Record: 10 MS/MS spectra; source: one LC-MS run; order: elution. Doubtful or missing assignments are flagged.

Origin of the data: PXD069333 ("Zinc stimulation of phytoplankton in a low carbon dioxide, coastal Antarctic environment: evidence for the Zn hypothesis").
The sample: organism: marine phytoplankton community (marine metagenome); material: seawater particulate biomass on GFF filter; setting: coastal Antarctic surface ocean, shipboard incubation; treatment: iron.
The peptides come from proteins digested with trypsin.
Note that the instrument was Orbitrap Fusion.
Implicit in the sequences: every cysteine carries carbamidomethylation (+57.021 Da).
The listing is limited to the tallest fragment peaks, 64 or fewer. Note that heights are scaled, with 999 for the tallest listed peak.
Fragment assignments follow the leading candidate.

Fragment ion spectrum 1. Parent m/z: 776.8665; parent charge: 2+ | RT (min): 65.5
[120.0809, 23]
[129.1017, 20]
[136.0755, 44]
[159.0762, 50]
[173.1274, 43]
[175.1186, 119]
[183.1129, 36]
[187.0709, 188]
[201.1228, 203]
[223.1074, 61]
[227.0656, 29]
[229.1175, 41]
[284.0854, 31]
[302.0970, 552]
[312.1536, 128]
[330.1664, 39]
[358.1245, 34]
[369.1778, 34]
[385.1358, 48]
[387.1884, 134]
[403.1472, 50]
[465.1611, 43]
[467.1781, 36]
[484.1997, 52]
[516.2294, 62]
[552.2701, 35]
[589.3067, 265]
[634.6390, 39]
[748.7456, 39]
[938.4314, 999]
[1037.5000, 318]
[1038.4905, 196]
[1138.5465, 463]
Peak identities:
175.1186	y1
589.3067	y5
938.4314	y8
1037.5000	y9
1138.5465	y10
187.0709	b2
302.0970	b3
516.2294	b5
284.0854	b3-H2O
159.0762	a2
173.1274	internal-TV-CO
183.1129	internal-TV-H2O
201.1228	internal-TV
229.1175	internal-DI
312.1536	internal-DIT-H2O
330.1664	internal-DIT
136.0755	Imm-Y
Best candidate: GEDITVYGEGQQTR
Estimated confidence: 0.99

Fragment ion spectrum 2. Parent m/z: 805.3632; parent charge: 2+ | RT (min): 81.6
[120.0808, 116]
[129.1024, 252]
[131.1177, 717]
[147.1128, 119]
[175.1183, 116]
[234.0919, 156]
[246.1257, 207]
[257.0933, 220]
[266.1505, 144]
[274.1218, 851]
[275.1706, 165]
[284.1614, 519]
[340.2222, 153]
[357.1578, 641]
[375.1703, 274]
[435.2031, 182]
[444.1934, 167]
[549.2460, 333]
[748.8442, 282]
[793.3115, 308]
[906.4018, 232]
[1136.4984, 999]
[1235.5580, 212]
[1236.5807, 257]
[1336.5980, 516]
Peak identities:
147.1128	y1
275.1706	y3
435.2031	y4
549.2460	y5
793.3115	y7
906.4018	y8
1136.4984	y10
1235.5580	y11
1336.5980	y12
274.1218	b2
375.1703	b3
129.1024	y1-H2O
357.1578	b3-H2O
246.1257	a2
Best candidate: LCTVTELEDNCGAK
Estimated confidence: 0.99

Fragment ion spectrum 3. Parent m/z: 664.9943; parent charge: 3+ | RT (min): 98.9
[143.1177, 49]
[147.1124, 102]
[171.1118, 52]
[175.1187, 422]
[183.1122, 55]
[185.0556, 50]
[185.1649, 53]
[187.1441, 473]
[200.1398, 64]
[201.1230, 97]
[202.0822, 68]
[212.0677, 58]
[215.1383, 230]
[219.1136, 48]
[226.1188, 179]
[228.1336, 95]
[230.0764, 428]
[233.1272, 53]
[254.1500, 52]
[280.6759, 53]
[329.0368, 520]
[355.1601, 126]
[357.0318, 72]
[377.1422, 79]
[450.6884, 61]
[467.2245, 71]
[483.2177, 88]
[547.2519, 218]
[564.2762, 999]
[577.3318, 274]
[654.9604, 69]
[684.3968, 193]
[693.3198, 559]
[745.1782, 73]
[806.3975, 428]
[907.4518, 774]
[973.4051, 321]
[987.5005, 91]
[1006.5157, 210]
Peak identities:
175.1187	y1
467.2245	y3
564.2762	y4
693.3198	y5
806.3975	y6
907.4518	y7
1006.5157	y8
230.0764	b2
377.1422	b3
547.2519	y4-NH3
212.0677	b2-H2O
202.0822	a2
183.1122	internal-VT-H2O
187.1441	internal-TL-CO
200.1398	internal-QV-CO
201.1230	internal-VT
215.1383	internal-TL
226.1188	internal-PQ
228.1336	internal-QV
355.1601	internal-PQE
483.2177	internal-PQEQ
Best candidate: DNFKPQEQVTLEPYER
Estimated confidence: 0.99

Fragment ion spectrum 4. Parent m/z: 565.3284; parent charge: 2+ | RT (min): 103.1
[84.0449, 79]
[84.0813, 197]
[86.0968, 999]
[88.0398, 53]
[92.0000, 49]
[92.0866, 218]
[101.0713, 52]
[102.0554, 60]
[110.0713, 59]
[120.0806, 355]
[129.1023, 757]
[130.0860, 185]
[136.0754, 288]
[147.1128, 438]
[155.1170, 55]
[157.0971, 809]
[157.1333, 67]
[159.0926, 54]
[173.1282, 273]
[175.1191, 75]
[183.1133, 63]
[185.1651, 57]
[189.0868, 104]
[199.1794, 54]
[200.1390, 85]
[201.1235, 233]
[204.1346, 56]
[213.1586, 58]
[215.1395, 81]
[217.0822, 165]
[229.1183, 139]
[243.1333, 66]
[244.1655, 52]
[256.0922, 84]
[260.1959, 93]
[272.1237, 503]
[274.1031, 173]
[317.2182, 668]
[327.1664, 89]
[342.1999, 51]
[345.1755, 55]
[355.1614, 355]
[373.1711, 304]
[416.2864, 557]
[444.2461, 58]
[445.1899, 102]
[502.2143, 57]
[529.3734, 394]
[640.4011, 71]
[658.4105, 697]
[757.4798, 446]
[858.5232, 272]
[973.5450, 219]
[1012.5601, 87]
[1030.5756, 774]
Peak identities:
147.1128	y1
260.1959	y2
317.2182	y3
416.2864	y4
529.3734	y5
658.4105	y6
757.4798	y7
858.5232	y8
1030.5756	y10
157.0971	b2
272.1237	b3
373.1711	b4
130.0860	y1-NH3
640.4011	y6-H2O
1012.5601	y10-H2O
355.1614	b4-H2O
129.1023	a2
345.1755	a4
173.1282	internal-TV-CO
183.1133	internal-TV-H2O
185.1651	internal-IV-CO
189.0868	internal-DT-CO
201.1235	internal-TV
213.1586	internal-IV
215.1395	internal-EI-CO
217.0822	internal-DT
229.1183	internal-VE
243.1333	internal-EI
256.0922	internal-GDT-H2O
274.1031	internal-GDT
342.1999	internal-VEI
445.1899	internal-DTVE
84.0449	Imm-E-H2O
84.0813	Imm-K-NH3
86.0968	Imm-L/I
88.0398	Imm-D
102.0554	Imm-E
Best candidate: VGDTVEIVGLK
Estimated confidence: 0.99

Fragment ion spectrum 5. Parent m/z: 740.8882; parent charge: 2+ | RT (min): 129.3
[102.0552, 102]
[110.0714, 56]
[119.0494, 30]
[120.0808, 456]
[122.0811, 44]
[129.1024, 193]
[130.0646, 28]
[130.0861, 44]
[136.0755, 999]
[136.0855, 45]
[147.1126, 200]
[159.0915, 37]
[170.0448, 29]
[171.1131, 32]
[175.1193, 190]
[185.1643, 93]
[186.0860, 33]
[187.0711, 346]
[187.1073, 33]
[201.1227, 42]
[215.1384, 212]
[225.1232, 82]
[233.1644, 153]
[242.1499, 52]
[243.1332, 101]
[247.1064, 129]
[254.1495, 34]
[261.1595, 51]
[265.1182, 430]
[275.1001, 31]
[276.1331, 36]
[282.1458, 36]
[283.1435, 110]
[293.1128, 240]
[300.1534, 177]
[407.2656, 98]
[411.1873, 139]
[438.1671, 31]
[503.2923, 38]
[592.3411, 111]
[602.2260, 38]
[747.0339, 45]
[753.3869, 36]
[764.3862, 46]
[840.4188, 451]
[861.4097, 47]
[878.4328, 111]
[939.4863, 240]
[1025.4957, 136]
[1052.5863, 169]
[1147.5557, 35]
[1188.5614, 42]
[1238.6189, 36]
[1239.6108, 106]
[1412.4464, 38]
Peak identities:
175.1193	y1
503.2923	y4
753.3869	y6
840.4188	y7
939.4863	y8
243.1332	b2
300.1534	b3
225.1232	b2-H2O
282.1458	b3-H2O
411.1873	b4-H2O
102.0552	a1
215.1384	a2
171.1131	internal-LG
187.0711	internal-GE
187.1073	internal-VS
201.1227	internal-SL
136.0755	Imm-Y
Best candidate: ELGELVSSYQSLR
Estimated confidence: 0.99

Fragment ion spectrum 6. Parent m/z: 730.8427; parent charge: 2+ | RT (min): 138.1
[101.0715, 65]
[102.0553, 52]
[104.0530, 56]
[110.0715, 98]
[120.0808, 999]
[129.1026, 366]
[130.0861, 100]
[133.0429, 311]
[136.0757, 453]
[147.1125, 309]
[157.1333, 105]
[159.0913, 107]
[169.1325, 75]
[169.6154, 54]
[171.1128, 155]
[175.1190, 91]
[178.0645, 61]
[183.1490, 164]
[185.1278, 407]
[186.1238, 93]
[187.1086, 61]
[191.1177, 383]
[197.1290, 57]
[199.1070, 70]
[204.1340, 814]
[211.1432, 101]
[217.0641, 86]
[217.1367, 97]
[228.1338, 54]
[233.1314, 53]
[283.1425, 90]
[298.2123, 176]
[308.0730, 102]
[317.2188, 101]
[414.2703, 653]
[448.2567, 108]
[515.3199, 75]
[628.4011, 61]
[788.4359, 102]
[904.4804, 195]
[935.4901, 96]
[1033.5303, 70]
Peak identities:
147.1125	y1
204.1340	y2
317.2188	y3
414.2703	y4
515.3199	y5
628.4011	y6
788.4359	y7
935.4901	y8
129.1026	y1-H2O
130.0861	y1-NH3
186.1238	y2-H2O
187.1086	y2-NH3
191.1177	a2
171.1128	internal-IG
183.1490	internal-PI-CO
199.1070	internal-TP
211.1432	internal-PI
308.0730	internal-CM(ox)
104.0530	Imm-M
120.0808	Imm-F
133.0429	Imm-C(cam)
Best candidate: AFCM(ox)FCLTPIGK
Estimated confidence: 0.99

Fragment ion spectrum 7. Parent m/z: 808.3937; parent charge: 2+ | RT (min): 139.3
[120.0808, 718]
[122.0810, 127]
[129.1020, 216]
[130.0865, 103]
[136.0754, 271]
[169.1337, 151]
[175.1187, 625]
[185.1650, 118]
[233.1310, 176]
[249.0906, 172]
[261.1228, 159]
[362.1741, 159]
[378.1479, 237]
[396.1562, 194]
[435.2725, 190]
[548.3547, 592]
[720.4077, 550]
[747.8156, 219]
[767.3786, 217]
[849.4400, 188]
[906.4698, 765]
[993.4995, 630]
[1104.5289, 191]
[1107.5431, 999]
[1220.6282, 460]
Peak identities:
175.1187	y1
1107.5431	y9
1220.6282	y10
249.0906	b2
396.1562	b3
378.1479	b3-H2O
120.0808	Imm-F
Best candidate: M(ox)TFLHLFSSHSHR
Estimated confidence: 0.99

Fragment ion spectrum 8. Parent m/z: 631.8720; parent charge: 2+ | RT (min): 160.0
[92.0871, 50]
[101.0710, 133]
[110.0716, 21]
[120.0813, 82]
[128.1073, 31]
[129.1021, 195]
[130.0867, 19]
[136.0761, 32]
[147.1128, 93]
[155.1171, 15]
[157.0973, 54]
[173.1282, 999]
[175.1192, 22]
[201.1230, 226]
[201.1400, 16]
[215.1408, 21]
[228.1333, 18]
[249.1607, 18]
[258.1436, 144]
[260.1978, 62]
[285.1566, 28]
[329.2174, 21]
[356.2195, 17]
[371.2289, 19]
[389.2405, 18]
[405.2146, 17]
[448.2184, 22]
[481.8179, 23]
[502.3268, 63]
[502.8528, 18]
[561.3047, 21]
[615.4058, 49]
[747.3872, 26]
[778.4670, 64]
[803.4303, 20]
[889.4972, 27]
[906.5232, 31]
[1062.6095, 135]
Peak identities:
147.1128	y1
260.1978	y2
389.2405	y3
502.3268	y4
615.4058	y5
778.4670	y6
906.5232	y7
1062.6095	y9
201.1230	b2
258.1436	b3
129.1021	y1-H2O
130.0867	y1-NH3
371.2289	y3-H2O
889.4972	y7-NH3
173.1282	a2
157.0973	internal-VG
228.1333	internal-VQ
285.1566	internal-GVQ
356.2195	internal-LLE
405.2146	internal-QYL
448.2184	internal-GVQY
101.0710	Imm-Q
136.0761	Imm-Y
Best candidate: TVGVQYLLEIK
Estimated confidence: 0.65
Also possible: TVGVQYLIEIK (confidence 0.35)
I/L variants: identical fragment masses.

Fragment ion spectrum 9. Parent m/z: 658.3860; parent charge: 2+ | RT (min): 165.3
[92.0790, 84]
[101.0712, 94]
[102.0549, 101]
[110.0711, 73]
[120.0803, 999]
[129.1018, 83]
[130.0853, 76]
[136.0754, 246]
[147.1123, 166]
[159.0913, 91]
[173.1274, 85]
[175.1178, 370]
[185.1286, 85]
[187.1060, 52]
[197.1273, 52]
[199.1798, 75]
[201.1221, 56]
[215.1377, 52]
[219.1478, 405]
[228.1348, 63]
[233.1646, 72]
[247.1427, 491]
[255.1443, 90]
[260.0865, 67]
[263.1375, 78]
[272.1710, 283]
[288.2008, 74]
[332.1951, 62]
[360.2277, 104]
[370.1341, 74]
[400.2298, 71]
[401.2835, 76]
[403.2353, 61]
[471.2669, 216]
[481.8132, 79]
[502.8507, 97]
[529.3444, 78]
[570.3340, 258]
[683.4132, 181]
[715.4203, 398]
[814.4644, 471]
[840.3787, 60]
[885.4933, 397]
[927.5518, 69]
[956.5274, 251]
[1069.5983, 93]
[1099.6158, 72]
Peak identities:
175.1178	y1
272.1710	y2
400.2298	y3
471.2669	y4
570.3340	y5
683.4132	y6
814.4644	y7
885.4933	y8
956.5274	y9
1069.5983	y10
247.1427	b2
360.2277	b3
255.1443	y2-NH3
219.1478	a2
185.1286	internal-LA
332.1951	internal-FLA
403.2353	internal-FLAA
101.0712	Imm-Q
120.0803	Imm-F
Best candidate: VFLAAMLVAQPR
Estimated confidence: 0.90

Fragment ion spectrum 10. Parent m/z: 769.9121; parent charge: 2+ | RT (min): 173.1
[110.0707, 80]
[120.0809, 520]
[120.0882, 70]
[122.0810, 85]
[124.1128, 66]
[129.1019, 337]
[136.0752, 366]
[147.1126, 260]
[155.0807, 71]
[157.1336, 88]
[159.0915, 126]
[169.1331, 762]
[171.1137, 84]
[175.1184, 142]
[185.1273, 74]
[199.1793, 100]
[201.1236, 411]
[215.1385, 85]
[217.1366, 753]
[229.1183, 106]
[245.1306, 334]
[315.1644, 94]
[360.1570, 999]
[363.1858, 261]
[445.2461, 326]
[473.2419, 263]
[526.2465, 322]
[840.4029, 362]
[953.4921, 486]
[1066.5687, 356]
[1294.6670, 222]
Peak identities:
147.1126	y1
363.1858	y3
526.2465	y4
840.4029	y7
953.4921	y8
1066.5687	y9
1294.6670	y11
245.1306	b2
360.1570	b3
473.2419	b4
129.1019	y1-H2O
217.1366	a2
445.2461	a4
201.1236	internal-SL
229.1183	internal-DI
315.1644	internal-INS
136.0752	Imm-Y
Best candidate: LMDIIINSLYTDK
Estimated confidence: 0.99